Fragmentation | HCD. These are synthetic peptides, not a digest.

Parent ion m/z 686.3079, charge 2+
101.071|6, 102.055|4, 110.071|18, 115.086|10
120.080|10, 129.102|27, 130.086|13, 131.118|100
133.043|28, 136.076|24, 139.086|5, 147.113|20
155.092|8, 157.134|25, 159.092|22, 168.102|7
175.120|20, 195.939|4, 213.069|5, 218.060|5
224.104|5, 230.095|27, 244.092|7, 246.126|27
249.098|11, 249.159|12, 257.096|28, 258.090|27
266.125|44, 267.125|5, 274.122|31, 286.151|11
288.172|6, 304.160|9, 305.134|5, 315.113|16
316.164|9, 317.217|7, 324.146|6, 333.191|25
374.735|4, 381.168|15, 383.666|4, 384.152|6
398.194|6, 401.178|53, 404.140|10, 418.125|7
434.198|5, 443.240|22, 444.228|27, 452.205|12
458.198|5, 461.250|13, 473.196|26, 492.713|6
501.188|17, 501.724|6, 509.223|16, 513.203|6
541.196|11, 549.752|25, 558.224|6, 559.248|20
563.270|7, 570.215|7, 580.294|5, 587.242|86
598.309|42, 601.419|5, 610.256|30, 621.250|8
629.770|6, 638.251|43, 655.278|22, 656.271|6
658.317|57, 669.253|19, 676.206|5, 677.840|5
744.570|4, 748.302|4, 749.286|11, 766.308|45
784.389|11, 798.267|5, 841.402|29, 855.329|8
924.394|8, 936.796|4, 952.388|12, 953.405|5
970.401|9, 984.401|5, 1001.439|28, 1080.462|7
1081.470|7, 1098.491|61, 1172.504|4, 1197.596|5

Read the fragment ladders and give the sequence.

The precursor ion (m/z 686.3079, charge 2+) has a neutral mass of 1370.601 Da.

Start at 19.018 (water plus a proton) and follow the y series from the C-terminus:
y1 147.113: +128.095 = K
y2 333.191: +186.078 = W
y3 461.250: +128.059 = Q
y4 598.309: +137.059 = H
y5 784.389: +186.080 = W
y6 841.402: +57.013 = G
y7 1001.439: +160.037 = C(+57.02)
y8 1098.491: +97.052 = P
Gap between the last y ion and the whole peptide (MH+): 273.12 = a gap (could be C(+57.02) + L/I, or S + W, in either order)

Result: [gap 273.12]PC[+57.0215]GWHQWK, incomplete where a mass is shown.

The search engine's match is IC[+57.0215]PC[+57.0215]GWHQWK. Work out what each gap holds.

IC[+57.0215] weighs 273.115, for the gap of 273.12.
Calculated mass 1370.601 Da; observed 1370.601 Da.

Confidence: near certain
Identified fragments: 147.113 is y1, 333.191 is y2, 461.250 is y3, 598.309 is y4, 784.389 is y5, 841.402 is y6, 1001.439 is y7, 1098.491 is y8, 549.752 is y8^2, 629.770 is y9^2, 274.122 is b2, 129.102 is y1-H2O, 130.086 is y1-NH3, 316.164 is y2-NH3, 443.240 is y3-H2O, 444.228 is y3-NH3, 984.401 is y7-NH3, 492.713 is y7-NH3^2, 1081.470 is y8-NH3, 621.250 is y9-NH3^2, 570.215 is b5-H2O, 246.126 is a2, 315.113 is int(PC[+57.0215]G), 381.168 is int(GWH), 404.140 is int(C[+57.0215]GW), 452.205 is int(WHQ), 501.188 is int(PC[+57.0215]GW), 509.223 is int(GWHQ), 541.196 is int(C[+57.0215]GWH), 638.251 is int(PC[+57.0215]GWH), 766.308 is int(PC[+57.0215]GWHQ), 101.071 is immonium Q, 110.071 is immonium H, 133.043 is immonium C(cam), 159.092 is immonium W